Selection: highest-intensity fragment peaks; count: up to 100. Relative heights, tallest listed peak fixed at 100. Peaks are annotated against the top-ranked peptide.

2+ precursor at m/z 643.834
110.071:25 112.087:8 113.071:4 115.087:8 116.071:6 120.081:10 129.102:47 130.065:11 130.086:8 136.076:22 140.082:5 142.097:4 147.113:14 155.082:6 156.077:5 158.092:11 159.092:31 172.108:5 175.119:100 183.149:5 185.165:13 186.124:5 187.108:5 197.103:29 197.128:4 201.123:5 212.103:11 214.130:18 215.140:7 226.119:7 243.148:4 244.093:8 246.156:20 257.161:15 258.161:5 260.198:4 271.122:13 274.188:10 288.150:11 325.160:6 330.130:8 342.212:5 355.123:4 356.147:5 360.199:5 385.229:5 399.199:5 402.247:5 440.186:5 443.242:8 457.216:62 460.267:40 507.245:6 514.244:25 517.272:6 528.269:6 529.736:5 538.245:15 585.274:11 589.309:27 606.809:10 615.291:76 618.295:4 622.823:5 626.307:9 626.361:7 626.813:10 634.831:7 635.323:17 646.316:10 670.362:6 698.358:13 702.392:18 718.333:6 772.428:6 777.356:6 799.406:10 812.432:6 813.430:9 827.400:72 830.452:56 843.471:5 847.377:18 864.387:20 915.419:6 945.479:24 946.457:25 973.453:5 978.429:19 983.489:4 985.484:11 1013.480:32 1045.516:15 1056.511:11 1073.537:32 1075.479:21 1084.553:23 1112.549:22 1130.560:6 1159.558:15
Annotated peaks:
y1 +R: 175.119
y2 +V: 274.188
y3 +W: 460.267
y4 +E: 589.309
y5 +I: 702.392
y6 +Q: 830.452
y7 +D: 945.479
y8 +Q: 1073.537
b2 +GR: 214.130
b4 +QD: 457.216
b5 +Q: 585.274
b6 +I: 698.358
b7 +E: 827.400
b8 +W: 1013.480
b8²⁺: 507.245
b9 +V: 1112.549
y1-NH3: 158.092
y2-NH3: 257.161
y3-NH3: 443.242
y6-NH3: 813.430
y8-NH3: 1056.511
y8-H2O²⁺: 528.269
y9-NH3²⁺: 606.809
b2-NH3: 197.103
b3-NH3: 325.160
b4-NH3: 440.186
a6: 670.362
a7: 799.406
a8: 985.484
a9: 1084.553
parent-H2O²⁺: 634.831
parent-NH3²⁺: 635.323
int QD: 244.093
Imm-R-NH3: 112.087
Imm-W: 159.092
Peptide candidates:
  GRQDQIEWVR [confident]
Modifications: none
Formula: C55H87N19O17
Calculated monoisotopic mass: 1285.6527 Da
Explained intensity: 52%
Backbone bonds with an ion: 8 of 9
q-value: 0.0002
Likely co-fragmented peptide: KNVVEEVEDAR/2 at m/z 644.33, with y2 246.156, b3 342.212, y6 718.333, y7 847.377, y9 1045.516, y10 1159.558

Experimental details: Digestion enzyme: trypsin. MS2 spectra: HCD, acquired on Orbitrap Exploris 480.